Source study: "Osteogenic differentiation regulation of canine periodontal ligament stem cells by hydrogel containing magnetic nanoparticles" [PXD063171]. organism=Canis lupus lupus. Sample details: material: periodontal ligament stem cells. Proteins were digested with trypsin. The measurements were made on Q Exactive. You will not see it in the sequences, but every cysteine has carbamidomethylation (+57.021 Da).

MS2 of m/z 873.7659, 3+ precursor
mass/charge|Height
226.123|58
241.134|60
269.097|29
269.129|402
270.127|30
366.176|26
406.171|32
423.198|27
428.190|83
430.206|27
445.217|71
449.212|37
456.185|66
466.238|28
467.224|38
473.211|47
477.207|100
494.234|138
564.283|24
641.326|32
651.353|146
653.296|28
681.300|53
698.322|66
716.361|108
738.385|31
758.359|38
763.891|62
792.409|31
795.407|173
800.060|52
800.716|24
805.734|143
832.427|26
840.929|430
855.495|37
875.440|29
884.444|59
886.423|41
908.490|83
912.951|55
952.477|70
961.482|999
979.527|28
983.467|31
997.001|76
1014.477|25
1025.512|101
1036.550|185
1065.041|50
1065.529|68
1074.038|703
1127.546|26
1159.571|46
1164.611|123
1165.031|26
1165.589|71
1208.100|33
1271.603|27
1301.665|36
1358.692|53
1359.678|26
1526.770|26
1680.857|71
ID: GFPGNPGAPGSPGPAGHQGAIGSPGPAGPR - almost certain, 99%
Chemical formula: C114H171N37O35; Cleavages seen: 19 of 29; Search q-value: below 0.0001; Species: Canis lupus; Precursor neutral mass: 2618.276 Da; Residues the ladder does not order: G1-F2, G4-N5, P9-G10, P14-A15, P24-R30
Interpreted peaks: 366.176 = int. PGNP | 423.198 = int. PGNPG | 445.217 = a5 | 456.185 = b5-NH3 | 467.224 = int. PGAPGS | 473.211 = b5 | 494.234 = int. PGNPGA | 651.353 = y7 | 681.300 = b8-NH3 | 698.322 = b8 | 738.385 = y8 | 763.891 = y17(2+) | 792.409 = y18(2+) | 795.407 = y9 | 805.734 = y28(3+) | 840.929 = y19(2+) | 875.440 = y20-H2O(2+) | 884.444 = y20(2+) | 908.490 = y10 | 952.477 = y22-H2O(2+) | 961.482 = y22(2+) | 979.527 = y11 | 997.001 = y23(2+) | 1025.512 = y24(2+) | 1036.550 = y12 | 1065.041 = y25-H2O(2+) | 1065.529 = y25-NH3(2+) | 1074.038 = y25(2+) | 1159.571 = y27(2+) | 1164.611 = y13 | 1208.100 = y28(2+) | 1301.665 = y14 | 1358.692 = y15 | 1526.770 = y17 | 1680.857 = y19